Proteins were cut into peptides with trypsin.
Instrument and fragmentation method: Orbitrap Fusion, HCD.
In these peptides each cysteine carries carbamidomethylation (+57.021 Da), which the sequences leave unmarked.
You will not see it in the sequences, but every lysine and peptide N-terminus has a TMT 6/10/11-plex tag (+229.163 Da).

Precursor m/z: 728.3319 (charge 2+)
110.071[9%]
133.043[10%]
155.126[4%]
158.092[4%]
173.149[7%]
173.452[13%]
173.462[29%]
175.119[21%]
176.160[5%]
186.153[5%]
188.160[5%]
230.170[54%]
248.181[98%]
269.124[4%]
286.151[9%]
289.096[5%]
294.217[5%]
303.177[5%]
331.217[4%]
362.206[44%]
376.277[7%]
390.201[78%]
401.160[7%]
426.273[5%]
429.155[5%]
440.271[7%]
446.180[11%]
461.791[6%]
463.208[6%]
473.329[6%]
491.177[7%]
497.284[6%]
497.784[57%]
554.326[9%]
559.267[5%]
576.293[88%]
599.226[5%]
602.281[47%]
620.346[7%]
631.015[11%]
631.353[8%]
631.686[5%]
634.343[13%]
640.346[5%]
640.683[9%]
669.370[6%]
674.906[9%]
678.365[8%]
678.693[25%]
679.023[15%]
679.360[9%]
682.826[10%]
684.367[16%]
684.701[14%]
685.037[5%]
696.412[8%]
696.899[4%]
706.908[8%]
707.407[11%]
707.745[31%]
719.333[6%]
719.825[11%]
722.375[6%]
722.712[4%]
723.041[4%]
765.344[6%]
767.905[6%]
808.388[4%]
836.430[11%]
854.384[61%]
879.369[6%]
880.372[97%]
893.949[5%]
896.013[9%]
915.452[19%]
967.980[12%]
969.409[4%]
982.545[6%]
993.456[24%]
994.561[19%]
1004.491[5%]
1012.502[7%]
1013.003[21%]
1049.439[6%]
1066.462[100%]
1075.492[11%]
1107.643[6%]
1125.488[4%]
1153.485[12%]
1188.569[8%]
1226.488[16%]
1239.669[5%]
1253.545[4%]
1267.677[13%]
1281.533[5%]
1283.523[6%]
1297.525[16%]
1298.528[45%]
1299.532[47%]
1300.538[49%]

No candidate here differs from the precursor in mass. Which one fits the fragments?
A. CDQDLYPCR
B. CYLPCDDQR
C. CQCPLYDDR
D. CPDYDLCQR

D
How many b and y ions does each candidate match? 4 for A, 6 for B, 4 for C and 14 for D.

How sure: 99%
Identified fragments:
  1066.462 y(8)
  880.372 b(5)
  576.293 y(4)
  390.201 b(1)
  854.384 y(6)
  230.170 whole tag
  602.281 b(3)
  362.206 a(1)
  993.456 b(6)
  175.119 y(1)
  1153.485 b(7)
  719.825 parent-NH3²⁺
  446.180 y(3)-NH3
  133.043 imm(C(cam))
  286.151 y(2)-NH3
  491.177 int PDYD
  1049.439 y(8)-NH3
  765.344 b(4)
  719.333 parent-H2O²⁺
  463.208 y(3)
  1281.533 b(8)
  303.177 y(2)
  559.267 y(4)-NH3
  1253.545 a(8)
  969.409 y(7)
  1125.488 a(7)
  158.092 y(1)-NH3